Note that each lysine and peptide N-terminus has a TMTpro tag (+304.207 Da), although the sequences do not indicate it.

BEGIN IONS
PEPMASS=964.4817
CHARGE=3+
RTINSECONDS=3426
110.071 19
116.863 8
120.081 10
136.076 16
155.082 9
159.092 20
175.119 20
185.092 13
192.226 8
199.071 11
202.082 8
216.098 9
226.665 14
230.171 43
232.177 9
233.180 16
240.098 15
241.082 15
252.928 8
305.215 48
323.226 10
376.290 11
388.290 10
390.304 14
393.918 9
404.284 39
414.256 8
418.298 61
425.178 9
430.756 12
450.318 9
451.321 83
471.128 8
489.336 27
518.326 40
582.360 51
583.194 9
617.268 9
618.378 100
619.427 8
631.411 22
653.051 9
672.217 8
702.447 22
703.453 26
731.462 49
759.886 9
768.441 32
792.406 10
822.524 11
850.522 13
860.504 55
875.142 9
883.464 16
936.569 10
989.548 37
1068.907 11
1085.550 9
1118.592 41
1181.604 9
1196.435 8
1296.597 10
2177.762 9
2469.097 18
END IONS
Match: IAELEEEQSQGSTTNSDWMK (near certain, 99%)
PTMs: only the fixed ones
Theoretical neutral mass: 2890.4152 Da
Precursor error: +2.8 ppm
From protein: Microtubule-associated protein 1B (MAP1B, P46821)
Organism: Homo sapiens
Neutral mass: 2890.423 Da
Order taken from the database: Q8-S16
Marked peaks:
159.09  immonium W
202.08  int NS
216.10  int QS
305.22  whole tag
390.30  a1
418.30  b1
451.32  y1
489.34  b2
582.36  y2
618.38  b3
731.46  b4
768.44  y3
860.50  b5
883.46  y4
989.55  b6
1118.59  b7

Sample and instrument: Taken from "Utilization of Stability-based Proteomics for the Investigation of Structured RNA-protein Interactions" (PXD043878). This one is from Homo sapiens. Recorded for this sample: strain: LNCaP; material: nuclear lysate. Peptides were produced with trypsin as the protease. Note that the data were acquired on Orbitrap Exploris 480 with HCD fragmentation.